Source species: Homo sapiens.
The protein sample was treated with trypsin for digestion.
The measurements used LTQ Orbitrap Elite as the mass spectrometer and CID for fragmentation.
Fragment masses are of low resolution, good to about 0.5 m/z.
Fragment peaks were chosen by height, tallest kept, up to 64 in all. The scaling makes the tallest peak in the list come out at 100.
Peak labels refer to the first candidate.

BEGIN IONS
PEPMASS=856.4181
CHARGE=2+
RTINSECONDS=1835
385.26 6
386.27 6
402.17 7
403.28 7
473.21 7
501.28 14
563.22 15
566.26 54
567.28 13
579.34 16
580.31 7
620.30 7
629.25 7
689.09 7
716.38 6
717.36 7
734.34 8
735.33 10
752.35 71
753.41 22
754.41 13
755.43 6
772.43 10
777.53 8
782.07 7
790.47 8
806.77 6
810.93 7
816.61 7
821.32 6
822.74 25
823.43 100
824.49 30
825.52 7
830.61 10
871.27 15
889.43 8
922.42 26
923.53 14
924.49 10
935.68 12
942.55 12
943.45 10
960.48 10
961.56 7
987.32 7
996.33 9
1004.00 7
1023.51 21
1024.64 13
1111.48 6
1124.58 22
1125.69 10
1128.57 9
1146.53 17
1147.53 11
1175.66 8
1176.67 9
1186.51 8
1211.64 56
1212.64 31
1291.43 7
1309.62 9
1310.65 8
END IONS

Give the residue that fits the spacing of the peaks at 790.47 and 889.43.
Gap of 98.96 observed, consistent with residue mass 99.07 for valine (V).

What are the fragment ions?
- y3 +QQK, 403.28
- y4 +Y, 566.26
- y5 +W, 752.35
- y6 +A, 823.43
- y7 +V, 922.42
- y8 +T, 1023.51
- y9 +T, 1124.58
- y10 +S, 1211.64
- y13++ +QDV, 777.53
- b4, 402.17
- b5 +V, 501.28
- b8 +STT, 790.47
- b9 +V, 889.43
- b10 +A, 960.48
- b11 +W, 1146.53
- b12 +Y, 1309.62
- y5-H2O, 734.34
- y5-NH3, 735.33
- b8-H2O, 772.43
- b11-H2O, 1128.57
- a5, 473.21
- y4 M+1, 567.28
- y5 M+1, 753.41
- y6 M+1, 824.49
- y7 M+1, 923.53
- b10 M+1, 961.56
- y8 M+1, 1024.64
- y9 M+1, 1125.69
- b11 M+1, 1147.53
- y10 M+1, 1212.64

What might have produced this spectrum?
ASQDVSTTVAWYQQK
Posterior probability: 0.99

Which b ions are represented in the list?
b4, b5, b8, b9, b10, b11 and b12.

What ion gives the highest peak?
m/z: 823.43 | Ion: y6 | Description: the last 6 residues (AWYQQK), charge 1+

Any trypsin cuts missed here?
No missed sites.